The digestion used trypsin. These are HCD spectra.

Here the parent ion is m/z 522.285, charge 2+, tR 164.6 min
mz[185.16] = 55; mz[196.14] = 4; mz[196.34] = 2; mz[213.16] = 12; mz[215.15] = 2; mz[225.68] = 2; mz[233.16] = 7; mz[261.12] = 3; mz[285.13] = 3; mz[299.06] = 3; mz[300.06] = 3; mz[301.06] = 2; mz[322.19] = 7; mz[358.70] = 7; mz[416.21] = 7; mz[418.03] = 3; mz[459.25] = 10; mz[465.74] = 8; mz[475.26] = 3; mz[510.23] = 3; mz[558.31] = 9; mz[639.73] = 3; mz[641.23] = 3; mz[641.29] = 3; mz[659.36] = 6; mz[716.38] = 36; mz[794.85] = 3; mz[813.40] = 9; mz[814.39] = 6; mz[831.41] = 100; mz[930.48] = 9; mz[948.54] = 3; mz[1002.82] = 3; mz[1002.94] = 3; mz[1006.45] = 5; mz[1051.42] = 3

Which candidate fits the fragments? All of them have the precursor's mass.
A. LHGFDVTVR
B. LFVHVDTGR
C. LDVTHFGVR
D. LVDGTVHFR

LVDGTVHFR, candidate D. b and y ion matches: 2 for A, 2 for B, 4 for C and 11 for D.

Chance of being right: 0.99
Assigned peaks: a2 185.16, b2 213.16, int(HF) 285.13, y2 322.19, y6++ 358.70, y7++ 416.21, y3 459.25, y8++ 465.74, y4 558.31, y5 659.36, y6 716.38, y7-H2O 813.40, y7-NH3 814.39, y7 831.41, y8 930.48